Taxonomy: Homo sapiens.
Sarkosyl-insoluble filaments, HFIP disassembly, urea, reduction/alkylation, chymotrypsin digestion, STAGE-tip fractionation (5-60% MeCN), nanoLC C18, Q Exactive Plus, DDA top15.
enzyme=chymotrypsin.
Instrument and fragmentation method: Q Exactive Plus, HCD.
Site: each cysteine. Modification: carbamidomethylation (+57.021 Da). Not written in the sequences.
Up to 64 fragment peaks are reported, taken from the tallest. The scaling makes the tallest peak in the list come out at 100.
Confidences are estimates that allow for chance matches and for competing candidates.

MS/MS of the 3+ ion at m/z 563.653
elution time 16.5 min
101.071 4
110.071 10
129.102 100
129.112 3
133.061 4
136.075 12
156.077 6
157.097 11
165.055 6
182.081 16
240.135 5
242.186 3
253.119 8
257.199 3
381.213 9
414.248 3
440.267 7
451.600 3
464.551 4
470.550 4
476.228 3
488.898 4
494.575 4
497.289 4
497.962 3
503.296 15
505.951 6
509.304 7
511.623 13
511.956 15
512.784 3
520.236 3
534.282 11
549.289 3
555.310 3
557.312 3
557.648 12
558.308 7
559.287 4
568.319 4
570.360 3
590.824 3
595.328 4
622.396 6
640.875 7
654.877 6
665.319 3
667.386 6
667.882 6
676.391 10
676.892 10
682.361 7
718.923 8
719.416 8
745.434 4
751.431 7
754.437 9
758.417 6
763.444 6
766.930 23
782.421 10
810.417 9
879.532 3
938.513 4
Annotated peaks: y1 +Y (182.081), y2 +A (253.119), y3 +K (381.213), y4 +K (509.304), y5 +I (622.396), y6 +E (751.431), y7 +K (879.532), y7++ (440.267), y13++ (766.930), y13+++ (511.623), b2 +GV (157.097), b6 (595.328), b7 +S (682.361), b8 +Q (810.417), b9 +K (938.513), b10++ +E (534.282), b11++ +I (590.824), b12++ +K (654.877), b13++ +K (718.923), b14++ +A (754.437), y13-NH3++ (758.417), b14-H2O++ (745.434), a2 (129.102), a8 (782.421), p-H2O+++ (557.648), int(IK) (242.186), int(KK) (257.199), Imm-Q (101.071), Imm-R (129.112), Imm-Y (136.075), y13+++ 13C (511.956)
Candidate: GVPRNASQKEIKKAY (prob. 99%)
Mods: none; Chemical formula: C74H125N23O22; Share of listed intensity explained: 67%; Bond coverage: 10 of 14; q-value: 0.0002; Order not fixed by the main ion series: G1-V2, P3-A6